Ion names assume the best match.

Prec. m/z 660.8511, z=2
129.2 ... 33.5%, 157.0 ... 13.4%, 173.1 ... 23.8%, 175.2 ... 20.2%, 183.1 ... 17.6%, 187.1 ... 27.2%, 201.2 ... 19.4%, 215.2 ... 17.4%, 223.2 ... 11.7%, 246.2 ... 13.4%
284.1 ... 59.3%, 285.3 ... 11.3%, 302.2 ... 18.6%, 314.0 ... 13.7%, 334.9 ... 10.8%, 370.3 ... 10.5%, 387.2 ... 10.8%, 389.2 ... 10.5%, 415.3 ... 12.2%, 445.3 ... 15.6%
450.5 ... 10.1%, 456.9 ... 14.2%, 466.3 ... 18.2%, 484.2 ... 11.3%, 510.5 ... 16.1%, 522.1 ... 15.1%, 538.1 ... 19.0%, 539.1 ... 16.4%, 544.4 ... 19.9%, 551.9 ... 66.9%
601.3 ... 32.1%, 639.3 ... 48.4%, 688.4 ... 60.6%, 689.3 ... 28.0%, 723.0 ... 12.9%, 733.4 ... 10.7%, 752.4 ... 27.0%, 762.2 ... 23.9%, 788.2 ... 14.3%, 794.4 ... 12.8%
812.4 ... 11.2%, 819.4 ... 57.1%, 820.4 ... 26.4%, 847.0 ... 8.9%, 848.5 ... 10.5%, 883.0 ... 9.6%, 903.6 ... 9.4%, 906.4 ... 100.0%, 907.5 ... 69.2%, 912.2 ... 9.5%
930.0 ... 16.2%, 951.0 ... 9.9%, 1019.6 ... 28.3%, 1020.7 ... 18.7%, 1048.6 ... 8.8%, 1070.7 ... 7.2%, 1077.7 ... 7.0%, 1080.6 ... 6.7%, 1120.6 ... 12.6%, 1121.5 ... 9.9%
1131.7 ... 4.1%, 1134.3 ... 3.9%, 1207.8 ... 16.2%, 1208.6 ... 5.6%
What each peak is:
ion	m/z
y1+	175.2
y4+	544.4
y5+	601.3
y6+	688.4
y7+	819.4
y8+	906.4
y9+	1019.6
y9++	510.5
y10+	1120.6
b2+	201.2
b3+	302.2
b4+	415.3
y10-H2O++	551.9
b2-H2O+	183.1
b3-H2O+	284.1
a2+	173.1
a4+	387.2
y6+ M+1	689.3
y7+ M+1	820.4
y8+ M+1	907.5
y9+ M+1	1020.7
y10+ M+1	1121.5
Proposed peptide: LSTLSMSGQQLR (99%)
Modified residues: none | Elemental formula: C54H97N17O19S | Mass error: +0.7 ppm | Organism: Mus musculus | Neutral mass: 1319.688 Da

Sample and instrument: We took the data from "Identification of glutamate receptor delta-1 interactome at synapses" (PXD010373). Derived from Mus musculus. The study maps proteins that bind the glutamate receptor delta-1 (GluD1) at developing synapses, to explain how it organises inhibitory synapses. GluD1 was immunoprecipitated from synaptic membrane fractions of postnatal day 15 mouse brains in three independent replicates, each compared with a control pull-down using total rabbit IgG. Conditions of this sample: strain: Swiss; material: brain synaptic membrane fraction; time: postnatal day 15; extract: immunoprecipitation, on-bead tryptic digest. Proteins were subjected to digestion with trypsin. MS2 spectra: HCD, acquired on Orbitrap Fusion Lumos. MS2 resolution: low (0.5 m/z tolerance).